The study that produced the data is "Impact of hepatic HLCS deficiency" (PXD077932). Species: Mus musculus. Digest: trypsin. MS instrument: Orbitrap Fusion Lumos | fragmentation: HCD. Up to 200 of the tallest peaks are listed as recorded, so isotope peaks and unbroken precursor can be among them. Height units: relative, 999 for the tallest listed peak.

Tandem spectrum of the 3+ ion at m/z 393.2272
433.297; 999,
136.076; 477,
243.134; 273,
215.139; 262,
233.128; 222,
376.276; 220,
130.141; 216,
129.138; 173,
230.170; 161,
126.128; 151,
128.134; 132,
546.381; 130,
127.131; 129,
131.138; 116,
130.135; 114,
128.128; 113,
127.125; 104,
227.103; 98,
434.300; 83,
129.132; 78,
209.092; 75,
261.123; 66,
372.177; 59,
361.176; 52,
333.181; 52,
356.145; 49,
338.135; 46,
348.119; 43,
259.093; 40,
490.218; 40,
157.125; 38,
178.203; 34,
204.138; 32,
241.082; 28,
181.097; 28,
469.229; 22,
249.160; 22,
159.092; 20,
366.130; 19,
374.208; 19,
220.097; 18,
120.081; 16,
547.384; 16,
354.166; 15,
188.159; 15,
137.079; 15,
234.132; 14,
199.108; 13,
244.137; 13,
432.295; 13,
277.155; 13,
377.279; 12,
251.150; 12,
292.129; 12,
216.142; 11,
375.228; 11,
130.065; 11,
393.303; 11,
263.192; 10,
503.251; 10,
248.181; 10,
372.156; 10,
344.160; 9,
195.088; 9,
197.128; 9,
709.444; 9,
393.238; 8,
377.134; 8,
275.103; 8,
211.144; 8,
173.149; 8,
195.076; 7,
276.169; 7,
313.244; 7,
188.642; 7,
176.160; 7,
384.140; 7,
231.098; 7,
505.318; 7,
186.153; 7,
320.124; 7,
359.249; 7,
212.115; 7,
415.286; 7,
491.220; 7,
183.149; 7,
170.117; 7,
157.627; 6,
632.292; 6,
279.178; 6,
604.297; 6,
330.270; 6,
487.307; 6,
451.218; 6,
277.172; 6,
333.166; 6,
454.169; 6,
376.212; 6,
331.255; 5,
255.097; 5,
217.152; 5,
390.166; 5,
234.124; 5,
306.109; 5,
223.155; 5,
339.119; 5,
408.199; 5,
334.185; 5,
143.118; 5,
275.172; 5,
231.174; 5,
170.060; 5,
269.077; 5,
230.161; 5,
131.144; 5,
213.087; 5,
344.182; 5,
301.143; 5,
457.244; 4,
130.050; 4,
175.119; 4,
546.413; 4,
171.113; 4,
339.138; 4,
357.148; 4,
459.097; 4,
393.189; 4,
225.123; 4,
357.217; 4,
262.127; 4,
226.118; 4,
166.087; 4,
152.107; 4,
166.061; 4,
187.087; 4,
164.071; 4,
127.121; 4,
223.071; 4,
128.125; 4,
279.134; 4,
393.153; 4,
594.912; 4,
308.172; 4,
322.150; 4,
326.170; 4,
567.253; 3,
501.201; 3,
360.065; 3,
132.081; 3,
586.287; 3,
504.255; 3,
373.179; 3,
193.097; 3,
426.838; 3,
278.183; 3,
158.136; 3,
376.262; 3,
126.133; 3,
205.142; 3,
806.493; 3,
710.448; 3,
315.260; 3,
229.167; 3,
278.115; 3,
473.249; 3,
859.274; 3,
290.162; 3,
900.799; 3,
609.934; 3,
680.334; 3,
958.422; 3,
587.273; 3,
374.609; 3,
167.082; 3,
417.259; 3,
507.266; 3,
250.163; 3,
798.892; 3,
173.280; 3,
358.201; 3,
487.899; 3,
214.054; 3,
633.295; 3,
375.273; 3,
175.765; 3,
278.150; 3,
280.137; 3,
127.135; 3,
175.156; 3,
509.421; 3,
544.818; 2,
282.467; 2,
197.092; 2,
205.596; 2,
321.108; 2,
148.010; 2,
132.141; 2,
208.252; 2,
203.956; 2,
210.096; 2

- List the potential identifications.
  #1 LEEPYLGK[+229.1629] | firm

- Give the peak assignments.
  126.128 (tag reporter); 126.133 (tag reporter); 127.121 (tag reporter); 127.125 (tag reporter); 127.131 (tag reporter); 127.135 (tag reporter); 128.125 (tag reporter); 128.128 (tag reporter); 128.134 (tag reporter); 129.132 (tag reporter); 129.138 (tag reporter); 130.135 (tag reporter); 130.141 (tag reporter); 131.138 (tag reporter); 131.144 (tag reporter); 132.141 (tag reporter M+1); 136.076 (immonium Y); 137.079 (immonium Y M+1); 143.118 (internal LG-28); 171.113 (internal LG); 188.642 (y1(2+)); 199.108 (internal EP-28); 209.092 (internal EP-18); 210.096 (internal EP-18 M+1); 215.139 (a2); 216.142 (a2 M+1); 217.152 (y2(2+)); 225.123 (b2-18); 227.103 (internal EP); 230.170 (whole tag); 231.098 (internal EE-28); 231.174 (whole tag M+1); 233.128 (internal PY-28); 234.132 (internal PY-28 M+1); 241.082 (internal EE-18); 243.134 (b2); 244.137 (b2 M+1); 249.160 (internal YL-28); 250.163 (internal YL-28 M+1); 259.093 (internal EE); 261.123 (internal PY); 262.127 (internal PY M+1); 277.155 (internal YL); 338.135 (internal EEP-18); 339.138 (internal EEP-18 M+1); 344.182 (a3); 354.166 (b3-18); 356.145 (internal EEP); 357.148 (internal EEP M+1); 359.249 (y1-17); 372.156 (internal EPY-18); 372.177 (b3); 373.179 (b3 M+1); 374.208 (internal PYL); 376.276 (y1); 377.279 (y1 M+1); 390.166 (internal EPY); 415.286 (y2-18); 433.297 (y2); 434.300 (y2 M+1); 451.218 (b4-18); 469.229 (b4); 503.251 (internal EPYL); 504.255 (internal EPYL M+1); 546.381 (y3); 547.384 (y3 M+1); 604.297 (a5); 632.292 (b5); 633.295 (b5 M+1); 709.444 (y4); 710.448 (y4 M+1); 806.493 (y5)

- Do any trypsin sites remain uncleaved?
  It has none.